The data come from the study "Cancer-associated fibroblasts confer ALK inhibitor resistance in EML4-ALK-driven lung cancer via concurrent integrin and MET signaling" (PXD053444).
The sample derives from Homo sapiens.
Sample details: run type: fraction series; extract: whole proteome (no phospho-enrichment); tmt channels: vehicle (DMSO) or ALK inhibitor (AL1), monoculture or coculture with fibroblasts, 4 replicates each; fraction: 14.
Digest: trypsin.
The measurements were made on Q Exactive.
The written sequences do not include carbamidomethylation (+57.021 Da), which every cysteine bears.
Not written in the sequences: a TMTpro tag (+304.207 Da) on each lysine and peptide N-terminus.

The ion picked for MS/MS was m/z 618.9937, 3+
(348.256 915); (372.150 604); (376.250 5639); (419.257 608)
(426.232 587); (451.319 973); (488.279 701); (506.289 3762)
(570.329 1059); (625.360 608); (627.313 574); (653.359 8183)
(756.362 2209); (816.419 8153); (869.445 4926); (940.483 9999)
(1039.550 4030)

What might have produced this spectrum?
NSFYVALERVSHE, confident

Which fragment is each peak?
[(372.150, "y3 +SHE"), (627.313, "y5 +RV"), (756.362, "y6 +E"), (869.445, "y7 +L"), (940.483, "y8 +A"), (1039.550, "y9 +V"), (419.257, "b1 +N"), (506.289, "b2 +S"), (653.359, "b3 +F"), (816.419, "b4 +Y"), (488.279, "b2-H2O"), (625.360, "a3")]

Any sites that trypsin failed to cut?
1, namely after R9.

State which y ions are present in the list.
y3, y5, y6, y7, y8 and y9.